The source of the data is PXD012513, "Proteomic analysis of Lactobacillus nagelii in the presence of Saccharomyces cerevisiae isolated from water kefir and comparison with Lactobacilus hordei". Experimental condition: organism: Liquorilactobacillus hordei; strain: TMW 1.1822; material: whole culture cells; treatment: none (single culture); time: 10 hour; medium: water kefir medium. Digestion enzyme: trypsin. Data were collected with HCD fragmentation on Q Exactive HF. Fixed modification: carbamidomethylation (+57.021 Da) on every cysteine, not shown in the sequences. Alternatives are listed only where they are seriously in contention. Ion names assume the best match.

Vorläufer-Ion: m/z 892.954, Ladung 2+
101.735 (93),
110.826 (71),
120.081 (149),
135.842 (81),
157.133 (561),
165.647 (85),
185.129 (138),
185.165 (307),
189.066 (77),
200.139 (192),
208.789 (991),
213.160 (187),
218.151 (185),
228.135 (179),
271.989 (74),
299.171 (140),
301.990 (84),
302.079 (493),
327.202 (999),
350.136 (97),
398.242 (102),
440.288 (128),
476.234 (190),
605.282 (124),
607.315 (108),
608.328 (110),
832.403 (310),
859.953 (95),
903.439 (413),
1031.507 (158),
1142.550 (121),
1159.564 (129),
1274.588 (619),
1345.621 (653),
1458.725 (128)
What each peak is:
- y2+, 218.151
- y4+, 476.234
- y5+, 605.282
- y7+, 832.403
- y8+, 903.439
- y9+, 1031.507
- y10+, 1159.564
- y11+, 1274.588
- y12+, 1345.621
- y13+, 1458.725
- b2+, 213.160
- b3+, 327.202
- b4+, 440.288
- y2-H2O+, 200.139
- y10-NH3+, 1142.550
- a2+, 185.165
- int(LA-CO), 157.133
- int(LA), 185.129
- int(LN), 228.135
- int(NLA), 299.171
Top candidate: VLNLADQQANIEEEAK (99%)
Chemical formula: C75H125N21O29
Matched intensity: 68%
Backbone bonds with an ion: 11 of 15
Precursor neutral mass: 1783.893 Da
Order not shown by the fragments: V1-L2, N10-I11, A15-K16